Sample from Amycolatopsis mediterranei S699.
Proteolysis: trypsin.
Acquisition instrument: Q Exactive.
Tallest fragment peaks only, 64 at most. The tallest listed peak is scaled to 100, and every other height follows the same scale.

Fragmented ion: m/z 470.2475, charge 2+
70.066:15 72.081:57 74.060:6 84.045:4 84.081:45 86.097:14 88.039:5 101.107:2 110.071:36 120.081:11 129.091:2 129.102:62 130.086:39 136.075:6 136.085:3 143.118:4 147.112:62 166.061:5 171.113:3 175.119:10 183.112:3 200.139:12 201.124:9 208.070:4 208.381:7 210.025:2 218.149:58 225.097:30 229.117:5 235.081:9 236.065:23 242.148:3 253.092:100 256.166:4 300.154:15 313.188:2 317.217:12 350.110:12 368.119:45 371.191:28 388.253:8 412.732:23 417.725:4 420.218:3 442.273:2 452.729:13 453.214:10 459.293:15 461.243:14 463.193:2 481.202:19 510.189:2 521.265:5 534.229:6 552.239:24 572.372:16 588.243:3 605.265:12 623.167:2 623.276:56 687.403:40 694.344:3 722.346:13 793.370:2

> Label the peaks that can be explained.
{"147.112": "y1", "218.149": "y2", "317.217": "y3", "388.253": "y4", "459.293": "y5", "572.372": "y6", "687.403": "y7", "412.732": "y8++", "253.092": "b2", "368.119": "b3", "481.202": "b4", "552.239": "b5", "623.276": "b6", "722.346": "b7", "129.102": "y1-H2O", "130.086": "y1-NH3", "200.139": "y2-H2O", "201.124": "y2-NH3", "235.081": "b2-H2O", "350.110": "b3-H2O", "463.193": "b4-H2O", "534.229": "b5-H2O", "605.265": "b6-H2O", "88.039": "a1", "225.097": "a2", "461.243": "parent-H2O++", "143.118": "internal-AV-CO", "171.113": "internal-AV", "229.117": "internal-DI", "242.148": "internal-AAV", "256.166": "internal-IAA", "300.154": "internal-DIA", "313.188": "internal-AAVA", "371.191": "internal-DIAA", "72.081": "imm(V)", "84.081": "imm(K-NH3)", "86.097": "imm(L/I)", "101.107": "imm(K)", "110.071": "imm(H)"}

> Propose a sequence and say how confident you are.
DHDIAAVAK
Probability correct: 99%

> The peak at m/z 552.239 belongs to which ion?
The ion at m/z 552.239 is b5, corresponding to the first 5 residues (DHDIA), charge 1+.

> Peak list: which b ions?
b2, b3, b4, b5, b6 and b7.